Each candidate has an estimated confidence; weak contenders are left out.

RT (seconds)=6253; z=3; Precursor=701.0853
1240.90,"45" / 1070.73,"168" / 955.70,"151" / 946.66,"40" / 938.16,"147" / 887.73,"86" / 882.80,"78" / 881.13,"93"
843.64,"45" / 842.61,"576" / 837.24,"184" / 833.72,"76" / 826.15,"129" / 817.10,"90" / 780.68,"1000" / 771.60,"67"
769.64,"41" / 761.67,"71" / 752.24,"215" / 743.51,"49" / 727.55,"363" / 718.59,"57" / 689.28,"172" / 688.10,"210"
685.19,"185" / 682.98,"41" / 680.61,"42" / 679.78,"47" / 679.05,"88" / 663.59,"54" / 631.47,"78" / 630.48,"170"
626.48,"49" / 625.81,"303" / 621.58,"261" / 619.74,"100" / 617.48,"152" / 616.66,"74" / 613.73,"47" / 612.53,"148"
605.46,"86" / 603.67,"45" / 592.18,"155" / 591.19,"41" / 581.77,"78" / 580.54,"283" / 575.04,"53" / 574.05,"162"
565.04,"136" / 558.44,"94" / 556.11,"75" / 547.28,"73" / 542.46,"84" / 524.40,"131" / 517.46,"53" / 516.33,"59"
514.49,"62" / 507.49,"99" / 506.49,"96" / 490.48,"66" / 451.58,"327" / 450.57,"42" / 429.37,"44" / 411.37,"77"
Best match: LLTTIGK[+304.2071]DLDFEK[+304.2071] - secure
PTMs: a TMTpro tag on K7 and a TMTpro tag on K13; Molecular formula: C84[13C]14H163N17[15N]4O28; Calculated mass: 2100.2328 Da; Cleavages seen: 11 of 12; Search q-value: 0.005; Observed mass: 2100.234 Da
Peak identities:
- b4-H2O, 411.37
- b4, 429.37
- y1, 451.58
- b7-H2O++, 507.49
- a5, 514.49
- b5-H2O, 524.40
- b5, 542.46
- b8-H2O++, 565.04
- b8++, 574.05
- y2, 580.54
- y10+++, 592.18
- b9-H2O++, 621.58
- y11+++, 625.81
- b9++, 630.48
- b10-H2O++, 679.05
- b10++, 688.10
- y3, 727.55
- y7++, 752.24
- b11++, 761.67
- y8-H2O++, 771.60
- y8++, 780.68
- b12-H2O++, 817.10
- b12++, 826.15
- y9++, 837.24
- y4, 842.61
- y4 13C, 843.64
- y10++, 887.73
- y11++, 938.16
- y5, 955.70
- y6, 1070.73

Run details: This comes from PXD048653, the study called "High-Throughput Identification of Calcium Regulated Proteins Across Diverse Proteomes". The sample is from Homo sapiens. Sample conditions: strain: HEK293T; material: cell lysate, soluble fraction after heating; treatment: thermal gradient 42-62 °C (PISA). The proteins underwent trypsin digestion. Instrument and fragmentation method: Orbitrap Eclipse, CID. Fragment tolerance: 0.5 m/z.